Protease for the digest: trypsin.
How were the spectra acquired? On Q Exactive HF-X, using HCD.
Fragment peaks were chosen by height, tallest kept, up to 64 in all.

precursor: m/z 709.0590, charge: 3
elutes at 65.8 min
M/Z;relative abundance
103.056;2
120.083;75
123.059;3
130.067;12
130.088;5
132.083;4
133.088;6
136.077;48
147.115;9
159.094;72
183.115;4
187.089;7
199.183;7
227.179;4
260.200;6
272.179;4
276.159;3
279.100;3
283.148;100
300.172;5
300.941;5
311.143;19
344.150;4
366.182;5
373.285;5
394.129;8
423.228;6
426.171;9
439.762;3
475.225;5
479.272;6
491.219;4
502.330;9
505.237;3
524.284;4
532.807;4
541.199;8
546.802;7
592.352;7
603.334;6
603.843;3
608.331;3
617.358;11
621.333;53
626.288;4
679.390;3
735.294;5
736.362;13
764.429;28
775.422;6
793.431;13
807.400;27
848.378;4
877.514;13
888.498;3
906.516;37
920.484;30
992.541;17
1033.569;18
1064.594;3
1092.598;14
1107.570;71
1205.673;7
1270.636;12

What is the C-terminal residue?
Lysine (K).

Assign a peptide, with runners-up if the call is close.
LDHLLSNLWLLADPTFEK
How sure: near certain, 99%

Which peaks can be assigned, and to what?
120.083 is immonium F, 130.088 is y1-NH3, 147.115 is y1, 159.094 is immonium W, 199.183 is int(LL-CO), 227.179 is int(LL), 272.179 is int(LW-CO), 276.159 is y2, 300.172 is int(LW), 366.182 is b3, 423.228 is y3, 475.225 is int(PTFE), 479.272 is b4, 546.802 is b9++, 592.352 is b5, 621.333 is y5, 679.390 is b6, 736.362 is y6, 775.422 is b7-H2O, 793.431 is b7, 807.400 is y7, 888.498 is b8-H2O, 906.516 is b8, 920.484 is y8, 1033.569 is y9, 1092.598 is b9, 1205.673 is b10

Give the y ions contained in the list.
y1, y2, y3, y5, y6, y7, y8 and y9.

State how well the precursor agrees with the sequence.
The theoretical m/z is 709.0491, which gives an error of +13.9 ppm.

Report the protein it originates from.
Thiamine diphosphokinase (KII88_03850, A0AB35FZ28, Leuconostoc gelidum), residues 106 to 123 (shared; other genes: 2).